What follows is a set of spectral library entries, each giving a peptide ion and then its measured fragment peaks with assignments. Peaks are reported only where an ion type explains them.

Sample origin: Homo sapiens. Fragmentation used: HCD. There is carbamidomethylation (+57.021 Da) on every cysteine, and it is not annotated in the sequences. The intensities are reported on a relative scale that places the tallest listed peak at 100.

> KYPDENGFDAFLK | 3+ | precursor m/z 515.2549
120.082	100	imm(F)
129.103	88	y1-H2O
130.087	19	y1-NH3
136.076	42	imm(Y)
147.114	34	y1
159.077	5	int DA-CO
185.093	7	int PD-CO
187.072	6	int DA
213.088	20	int PD
242.187	9	y2-H2O
245.077	6	int DE
260.198	30	y2
274.156	6	b2-H2O
292.167	27	b2
334.141	29	int FDA
342.132	27	int PDE
407.267	23	y3
456.173	7	int PDEN
478.304	36	y4
504.248	23	b4
513.197	10	int PDENG
593.332	91	y5
617.796	8	y11-H2O(2+)
633.290	17	b5
740.407	28	y6
787.326	5	b7-NH3
797.423	25	y7
804.350	11	b7
Probability correct: 99%

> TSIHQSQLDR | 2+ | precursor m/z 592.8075
110.072	34	imm(H)
158.093	1	y1-NH3
161.093	4	a2
171.077	1	b2-H2O
175.120	27	y1
189.088	13	b2
251.152	10	int IH
266.126	11	int HQ
284.162	8	b3-H2O
290.147	6	y2
403.232	6	y3
411.237	14	a4
421.221	1	b4-H2O
433.220	2	y7-H2O(2+)
433.714	4	y7-NH3(2+)
439.233	22	b4
442.225	100	y7(2+)
498.768	23	y8(2+)
531.293	8	y4
533.279	2	y9-H2O(2+)
533.776	4	y9-NH3(2+)
542.283	13	y9(2+)
549.280	2	b5-H2O
567.292	15	b5
583.803	15	precursor-H2O(2+)
584.301	21	precursor-H2O(2+)+i
618.324	60	y5
654.326	2	b6
728.373	7	y6-H2O
729.360	16	y6-NH3
746.382	87	y6
866.423	1	y7-NH3
883.442	63	y7
895.471	2	b8
996.526	8	y8
1010.498	5	b9
Probability correct: 99%

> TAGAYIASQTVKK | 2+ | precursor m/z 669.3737
129.102	6	y1-H2O
136.075	15	imm(Y)
145.097	32	a2
147.112	5	y1
173.092	27	b2
230.112	37	b3
273.154	19	a4
275.206	19	y2
283.139	4	b4-H2O
292.128	6	int GAY
301.150	31	b4
374.274	3	y3
436.221	7	a5
446.200	18	b5-H2O
464.212	21	b5
475.324	5	y4
519.302	8	y9(2+)
559.284	15	b6-H2O
583.331	55	y11(2+)
690.415	34	y6
761.451	100	y7
874.532	78	y8
1037.592	71	y9
1165.655	43	y11
Probability correct: 99%

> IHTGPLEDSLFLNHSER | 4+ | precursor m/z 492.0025
110.072	16	imm(H)
120.081	55	imm(F)
173.130	44	int SL-CO
175.072	8	int DS-CO
175.119	35	y1
201.123	8	int SL
203.068	15	int DS
233.166	46	int LF-CO
239.114	8	int HT
251.150	32	b2
261.160	17	int LF
298.141	15	int DSL-H2O
316.151	12	int DSL
348.193	11	int SLF
391.198	40	y3
409.222	52	b4
451.728	16	y7(2+)
488.262	14	b5-H2O
506.274	69	b5
508.275	11	y8(2+)
528.251	71	y4
591.362	13	a6
601.349	52	b6-H2O
609.304	33	y10(2+)
619.358	88	b6
642.295	100	y5
730.394	13	b7-H2O
755.383	54	y6
902.451	46	y7
Probability correct: 99%